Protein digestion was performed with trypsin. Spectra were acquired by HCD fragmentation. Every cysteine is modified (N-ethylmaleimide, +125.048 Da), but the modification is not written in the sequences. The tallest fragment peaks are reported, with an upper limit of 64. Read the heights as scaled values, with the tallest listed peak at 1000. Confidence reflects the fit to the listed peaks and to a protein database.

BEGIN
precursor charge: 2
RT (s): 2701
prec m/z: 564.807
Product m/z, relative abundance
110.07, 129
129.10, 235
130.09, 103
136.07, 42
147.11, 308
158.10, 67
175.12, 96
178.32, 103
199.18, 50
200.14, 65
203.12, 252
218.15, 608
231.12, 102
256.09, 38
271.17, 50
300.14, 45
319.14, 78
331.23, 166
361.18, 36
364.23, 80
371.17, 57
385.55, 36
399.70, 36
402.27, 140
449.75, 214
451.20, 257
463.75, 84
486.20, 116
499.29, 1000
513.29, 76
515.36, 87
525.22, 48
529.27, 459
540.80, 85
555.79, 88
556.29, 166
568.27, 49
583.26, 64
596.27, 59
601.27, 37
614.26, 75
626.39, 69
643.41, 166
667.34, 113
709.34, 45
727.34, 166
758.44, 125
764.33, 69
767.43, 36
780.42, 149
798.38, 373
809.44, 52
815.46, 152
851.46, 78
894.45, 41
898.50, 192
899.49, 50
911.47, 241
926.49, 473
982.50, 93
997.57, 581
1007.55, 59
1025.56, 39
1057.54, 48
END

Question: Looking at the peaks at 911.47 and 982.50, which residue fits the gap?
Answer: Measured gap 71.03 versus residue mass 71.04: a match to alanine (A).

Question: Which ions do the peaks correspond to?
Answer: y1+ 147.11, y2+ 218.15, y3+ 331.23, y4+ 402.27, y5+ 515.36, y6+ 643.41, y7+ 758.44, y8+ 815.46, y9+ 898.50, y9++ 449.75, y10+ 997.57, y10++ 499.29, b2+ 231.12, b4+ 371.17, b5+ 486.20, b6+ 614.26, b7+ 727.34, b8+ 798.38, b9+ 911.47, b10+ 982.50, y1-H2O+ 129.10, y1-NH3+ 130.09, y2-H2O+ 200.14, y6-NH3+ 626.39, b7-H2O+ 709.34, b9-NH3+ 894.45, a2+ 203.12, parent-NH3++ 556.29, T[-18.0106]GD internal 256.09

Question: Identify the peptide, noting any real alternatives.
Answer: MVT[-18.0106]GDQLAIAK
How sure: 90%
Not ruled out: -